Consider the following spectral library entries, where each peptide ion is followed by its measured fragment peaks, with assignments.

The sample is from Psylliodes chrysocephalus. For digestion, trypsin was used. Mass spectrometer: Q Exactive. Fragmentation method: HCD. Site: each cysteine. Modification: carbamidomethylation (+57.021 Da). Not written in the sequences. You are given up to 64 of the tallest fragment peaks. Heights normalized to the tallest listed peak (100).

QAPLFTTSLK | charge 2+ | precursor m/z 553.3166
84.045	10	immonium Q-NH3
84.081	10	immonium K-NH3
86.097	64	immonium L/I
101.071	11	a1
104.053	9	?
120.081	23	immonium F
127.087	4	?
129.102	29	y1-H2O
130.087	11	y1-NH3
131.118	8	?
136.075	10	?
147.113	29	y1
154.097	49	?
155.082	54	?
157.097	8	?
157.132	7	?
159.091	48	?
172.108	85	a2
173.128	24	int(SL-CO)
175.119	7	?
182.092	75	b2-H2O
183.077	17	b2-NH3
183.149	68	int(PL-CO)
186.123	6	?
187.086	10	?
187.144	7	?
199.180	9	?
200.103	45	b2
201.124	14	int(SL)
203.121	9	?
211.144	35	int(PL)
212.102	7	?
215.138	7	?
228.134	15	?
244.107	7	?
260.196	7	y2
267.116	13	?
274.122	10	?
275.171	6	?
280.129	34	b3-NH3
286.139	10	?
315.144	26	?
347.229	13	y3
365.217	9	?
393.211	9	b4-NH3
445.723	12	?
448.274	17	y4
452.751	17	?
453.768	76	y8²⁺
460.251	8	?
543.298	7	?
544.312	58	parent-H2O²⁺
549.325	39	y5
678.318	27	?
696.392	75	y6
706.368	11	?
779.433	7	?
791.406	16	?
809.476	29	y7
810.451	9	?
819.447	7	?
831.440	7	?
904.494	10	?
906.528	100	y8
How sure: 99%

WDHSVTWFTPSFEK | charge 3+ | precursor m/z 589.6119
129.102	17	y1-H2O
130.065	24	?
130.086	7	y1-NH3
132.081	10	?
136.076	48	?
147.113	14	y1
157.097	8	?
159.091	61	immonium W
167.081	19	?
170.060	8	?
175.119	7	?
176.108	6	?
185.092	27	?
187.087	9	?
199.180	9	?
200.103	6	?
215.140	6	?
221.128	36	?
233.164	8	?
249.124	13	?
249.160	57	?
258.145	6	y2-H2O
260.139	6	?
261.159	8	?
263.138	7	?
266.150	30	?
276.155	6	y2
277.154	15	?
284.160	17	?
288.133	7	?
304.158	21	y5²⁺
310.181	7	?
314.149	6	int(PSF-H2O)
332.159	7	int(PSF)
354.681	5	y6²⁺
416.733	8	?
423.224	14	y3
433.209	5	int(FTPS)
439.179	8	b3
451.758	60	?
461.202	11	int(PSFE)
465.258	66	?
510.258	15	y4
526.204	7	b4
555.324	6	?
596.306	6	?
597.286	7	?
607.310	80	y5
619.356	100	?
625.274	8	b5
670.320	5	?
708.354	38	y6
709.340	13	?
718.434	13	?
726.317	16	b6
805.455	23	?
832.459	17	?
837.423	6	y7-H2O
855.421	17	y7
894.395	7	b7-H2O
902.510	75	?
912.391	12	b7
929.508	17	?
930.525	7	?
How sure: 99%

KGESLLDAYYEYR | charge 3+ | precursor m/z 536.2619
119.050	5	?
120.081	17	?
129.102	11	?
130.065	5	?
136.076	100	immonium Y
143.118	12	?
147.113	5	?
157.097	5	?
159.092	14	?
170.060	7	?
171.113	9	?
173.128	8	int(SL-CO)
175.119	20	y1
186.124	5	b2
187.072	13	int(GE)
187.108	27	?
187.144	5	?
199.181	5	?
201.124	11	int(SL)
205.101	5	?
207.113	6	?
215.103	7	?
215.139	8	?
221.129	5	?
229.118	6	int(LD)
231.113	5	?
242.149	6	?
243.133	5	?
249.123	9	?
265.118	5	int(YE-CO)
288.204	5	?
293.113	5	int(YE)
299.137	6	?
303.213	5	?
315.170	10	b3
321.156	5	y2-NH3
338.181	32	y2
357.252	6	?
386.222	24	?
458.735	6	?
467.225	25	y3
497.274	7	b5-H2O
515.282	25	b5
583.300	6	?
603.344	7	?
628.372	9	b6
629.343	5	?
630.287	61	y4
674.384	7	?
682.322	7	?
703.855	6	?
711.868	6	?
743.392	23	b7
771.436	24	?
777.455	5	?
779.402	7	?
793.351	23	y5
814.430	17	b8
829.384	7	?
864.392	9	y6
900.425	7	?
916.462	7	?
977.491	5	b9
979.416	9	y7
How sure: 99%